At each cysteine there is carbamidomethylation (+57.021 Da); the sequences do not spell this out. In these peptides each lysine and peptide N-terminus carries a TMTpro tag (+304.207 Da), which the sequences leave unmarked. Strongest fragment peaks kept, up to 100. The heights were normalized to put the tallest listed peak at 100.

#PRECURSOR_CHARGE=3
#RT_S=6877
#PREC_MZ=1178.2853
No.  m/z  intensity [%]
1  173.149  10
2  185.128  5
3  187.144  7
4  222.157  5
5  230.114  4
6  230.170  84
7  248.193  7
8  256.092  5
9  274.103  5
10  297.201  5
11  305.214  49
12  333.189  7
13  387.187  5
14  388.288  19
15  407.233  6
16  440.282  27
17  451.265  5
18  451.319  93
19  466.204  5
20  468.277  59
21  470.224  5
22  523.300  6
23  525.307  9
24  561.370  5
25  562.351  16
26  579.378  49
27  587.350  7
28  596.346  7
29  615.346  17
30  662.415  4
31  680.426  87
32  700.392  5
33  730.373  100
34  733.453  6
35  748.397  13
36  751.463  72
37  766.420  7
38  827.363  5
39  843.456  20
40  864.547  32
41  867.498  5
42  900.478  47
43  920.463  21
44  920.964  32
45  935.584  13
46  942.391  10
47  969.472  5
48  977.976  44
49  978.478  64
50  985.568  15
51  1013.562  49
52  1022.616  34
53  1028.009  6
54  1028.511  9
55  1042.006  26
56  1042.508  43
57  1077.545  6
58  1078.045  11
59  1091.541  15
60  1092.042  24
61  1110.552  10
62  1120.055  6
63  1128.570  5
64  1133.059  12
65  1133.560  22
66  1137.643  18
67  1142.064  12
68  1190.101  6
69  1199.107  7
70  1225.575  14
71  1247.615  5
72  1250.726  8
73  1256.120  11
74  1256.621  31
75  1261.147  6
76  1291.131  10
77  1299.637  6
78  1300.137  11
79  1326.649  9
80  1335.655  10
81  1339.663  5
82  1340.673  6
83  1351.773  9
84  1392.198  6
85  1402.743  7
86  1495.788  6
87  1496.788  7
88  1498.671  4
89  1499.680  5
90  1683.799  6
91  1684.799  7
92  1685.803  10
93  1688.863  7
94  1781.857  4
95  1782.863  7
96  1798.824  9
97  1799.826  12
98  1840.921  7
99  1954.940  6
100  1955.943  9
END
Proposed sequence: YFDLGLPNRDQTDDQVTIDSALATQK
How sure: very strong, 99%
Also possible: -
Modifications: only the fixed ones; Formula: C142[13C]14H248N36[15N]4O52; Calculated mass: 3531.8342 Da; Matched intensity: 76%; Cleavages seen: 20 of 25; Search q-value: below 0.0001; Taxon: Homo sapiens; Observed mass: 3531.834 Da; Order taken from the database: P7-D10, Q11-D13
Peak assignments: 185.128 = int. AL | 230.114 = int. QT | 256.092 = int. DSA-H2O | 274.103 = int. DSA | 305.214 = tag ion | 387.187 = int. IDSA | 440.282 = a1 | 451.319 = y1 | 468.277 = b1 | 561.370 = y2-H2O | 562.351 = y2-NH3 | 579.378 = y2 | 587.350 = a2 | 615.346 = b2 | 662.415 = y3-H2O | 680.426 = y3 | 730.373 = b3 | 733.453 = y4-H2O | 748.397 = b10++ | 751.463 = y4 | 843.456 = b4 | 864.547 = y5 | 900.478 = b5 | 920.463 = b13++ | 920.964 = b13++ M+1 | 935.584 = y6 | 969.472 = b14-NH3++ | 977.976 = b14++ | 978.478 = b14++ M+1 | 985.568 = a6 | 1013.562 = b6 | 1022.616 = y7 | 1042.006 = b15++ | 1042.508 = b15++ M+1 | 1091.541 = b16++ | 1092.042 = b16++ M+1 | 1133.059 = b17-H2O++ | 1133.560 = b17-NH3++ | 1137.643 = y8 | 1142.064 = b17++ | 1190.101 = b18-NH3++ | 1247.615 = b19-NH3++ | 1250.726 = y9 | 1256.120 = b19++ | 1256.621 = b19++ M+1 | 1291.131 = b20-NH3++ | 1299.637 = b20++ | 1300.137 = b20++ M+1 | 1326.649 = b21-NH3++ | 1351.773 = y10 | 1495.788 = b10 | 1496.788 = b10 M+1 | 1954.940 = b14 | 1955.943 = b14 M+1

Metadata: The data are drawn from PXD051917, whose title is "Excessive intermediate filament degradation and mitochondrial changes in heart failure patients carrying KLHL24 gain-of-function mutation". Derived from Homo sapiens. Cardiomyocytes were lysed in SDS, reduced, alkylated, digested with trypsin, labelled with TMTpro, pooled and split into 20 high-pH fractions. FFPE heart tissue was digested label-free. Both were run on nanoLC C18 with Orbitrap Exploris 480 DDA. Proteins were subjected to digestion with trypsin. Instrument used: Orbitrap Exploris 480. Fragmentation used: HCD.